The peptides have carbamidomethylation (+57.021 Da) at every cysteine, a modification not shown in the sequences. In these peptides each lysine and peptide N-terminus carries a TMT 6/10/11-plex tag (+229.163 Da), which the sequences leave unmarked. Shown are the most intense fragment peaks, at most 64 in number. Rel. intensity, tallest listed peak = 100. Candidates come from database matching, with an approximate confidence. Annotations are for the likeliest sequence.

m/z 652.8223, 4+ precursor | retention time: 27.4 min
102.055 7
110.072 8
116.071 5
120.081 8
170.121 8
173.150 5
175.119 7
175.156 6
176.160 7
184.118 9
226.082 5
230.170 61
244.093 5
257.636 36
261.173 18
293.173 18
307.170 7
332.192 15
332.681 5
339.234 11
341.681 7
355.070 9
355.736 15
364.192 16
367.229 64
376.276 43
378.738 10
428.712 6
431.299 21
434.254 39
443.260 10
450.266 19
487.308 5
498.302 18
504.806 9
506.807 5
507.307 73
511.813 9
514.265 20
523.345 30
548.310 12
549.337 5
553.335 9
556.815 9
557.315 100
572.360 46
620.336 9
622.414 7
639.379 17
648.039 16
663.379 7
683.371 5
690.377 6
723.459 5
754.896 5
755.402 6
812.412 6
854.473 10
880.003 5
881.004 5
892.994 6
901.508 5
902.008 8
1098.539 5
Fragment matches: {"102.055": "imm. E", "110.072": "imm. H", "120.081": "imm. F", "184.118": "b1²⁺", "230.170": "whole tag", "257.636": "b2²⁺", "307.170": "b3²⁺", "339.234": "a1", "364.192": "b4²⁺", "367.229": "b1", "376.276": "y1", "428.712": "b5²⁺", "450.266": "b2-CH4SO", "504.806": "y6²⁺", "514.265": "b2", "523.345": "y2", "549.337": "b3-CH4SO", "622.414": "y3", "663.379": "b4-CH4SO", "683.371": "y9²⁺", "723.459": "y4", "754.896": "y10²⁺", "755.402": "y10²⁺+i", "812.412": "y11²⁺"}
Ranking: {"HM[+15.9949]VNEEDE[+14.0157]NQDRETVFK": 0.35, "HM[+15.9949]VNEEDENQDRE[+14.0157]TVFK": 0.35, "HM[+15.9949]VNEEDENQD[+14.0157]RETVFK": 0.10}
The doubt is over which residue is modified.
Neutral mass: 2607.260 Da

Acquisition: The sample analysed here came from Mus musculus. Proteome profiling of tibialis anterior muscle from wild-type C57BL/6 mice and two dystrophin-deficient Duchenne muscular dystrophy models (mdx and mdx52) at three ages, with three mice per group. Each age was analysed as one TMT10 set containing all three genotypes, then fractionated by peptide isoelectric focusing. Recorded for this sample: strain: C57BL/6 background; material: tibialis anterior muscle; health: mixed: healthy and Duchenne muscular dystrophy models; multiplexed genotypes: wild type, mdx, mdx52 (3 mice each); fraction: IEF fraction 56. The proteins underwent trypsin digestion. The fragmentation method was HCD, and the measurements were made on Q Exactive.